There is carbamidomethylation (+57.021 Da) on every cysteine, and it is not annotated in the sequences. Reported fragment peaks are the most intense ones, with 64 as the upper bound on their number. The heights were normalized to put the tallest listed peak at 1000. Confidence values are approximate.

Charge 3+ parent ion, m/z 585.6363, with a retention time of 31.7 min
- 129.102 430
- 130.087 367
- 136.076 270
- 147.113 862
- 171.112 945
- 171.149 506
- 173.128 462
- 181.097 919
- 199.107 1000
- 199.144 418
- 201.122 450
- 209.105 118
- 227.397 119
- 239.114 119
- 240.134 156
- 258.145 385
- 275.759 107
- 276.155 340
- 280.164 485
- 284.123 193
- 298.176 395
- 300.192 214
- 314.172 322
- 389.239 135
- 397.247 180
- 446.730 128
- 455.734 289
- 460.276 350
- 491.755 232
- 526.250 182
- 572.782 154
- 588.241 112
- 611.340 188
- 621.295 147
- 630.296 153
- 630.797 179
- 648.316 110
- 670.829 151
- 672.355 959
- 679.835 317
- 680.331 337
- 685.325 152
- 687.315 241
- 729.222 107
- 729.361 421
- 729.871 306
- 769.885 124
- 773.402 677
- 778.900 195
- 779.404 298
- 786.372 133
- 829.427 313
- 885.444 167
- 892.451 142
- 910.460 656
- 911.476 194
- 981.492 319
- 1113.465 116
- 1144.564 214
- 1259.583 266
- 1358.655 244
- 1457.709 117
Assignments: 199.107: b_2 | 672.355: y_6 | 171.112: a_2 | 181.097: b_2-H2O | 147.113: y_1 | 773.402: y_7 | 910.460: y_8 | 171.149: internal-VV-CO | 280.164: b_3-H2O | 173.128: internal-TV-CO | 201.122: internal-TV | 129.102: y_1-H2O | 729.361: y_13^2+ | 199.144: internal-VV | 298.176: b_3 | 258.145: y_2-H2O | 130.087: y_1-NH3 | 460.276: y_4 | 276.155: y_2 | 680.331: y_12^2+ iso1 | 314.172: internal-VVD | 981.492: y_9 | 679.835: y_12^2+ | 829.427: y_15^2+ | 779.404: y_14^2+ iso1 | 455.734: y_8^2+ | 136.076: imm. Y | 1259.583: y_11 | 1358.655: y_12 | 491.755: b_9^2+ | 1144.564: y_10 | 300.192: internal-TVV | 778.900: y_14^2+ | 284.123: internal-PDA | 611.340: b_6 | 526.250: internal-PDALE | 397.247: b_4 | 630.797: y_11^2+ iso1 | 572.782: y_10^2+ | 630.296: y_11^2+ | 670.829: y_12-H2O^2+ | 621.295: y_11-H2O^2+ | 892.451: y_8-H2O | 389.239: y_3 | 446.730: y_8-H2O^2+ | 239.114: internal-HT | 209.105: internal-AH | 1457.709: y_13 | 648.316: b_12^2+
Proposed peptide: PTVVVDYAHTPDALEK
Match probability: 99%
Other candidates: n/a
Modified residues: none | Formula: C79H123N19O26 | Error: -0.9 ppm | Protein's organism: Escherichia coli | Observed mass: 1753.887 Da

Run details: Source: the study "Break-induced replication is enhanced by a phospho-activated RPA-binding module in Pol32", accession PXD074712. The study's record names Escherichia coli and Saccharomyces cerevisiae. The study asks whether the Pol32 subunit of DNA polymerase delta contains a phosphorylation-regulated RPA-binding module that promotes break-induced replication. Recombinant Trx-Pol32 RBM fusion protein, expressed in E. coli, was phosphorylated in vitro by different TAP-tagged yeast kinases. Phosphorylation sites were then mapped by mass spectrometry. Recorded for this sample: material: recombinant Trx-Pol32 RBM (aa 248-264) fusion protein expressed in E. coli; treatment: in vitro kinase reaction with TAP-tagged Rim11. The digest was prepared with trypsin. MS/MS on Orbitrap Exploris 480, fragmentation by HCD.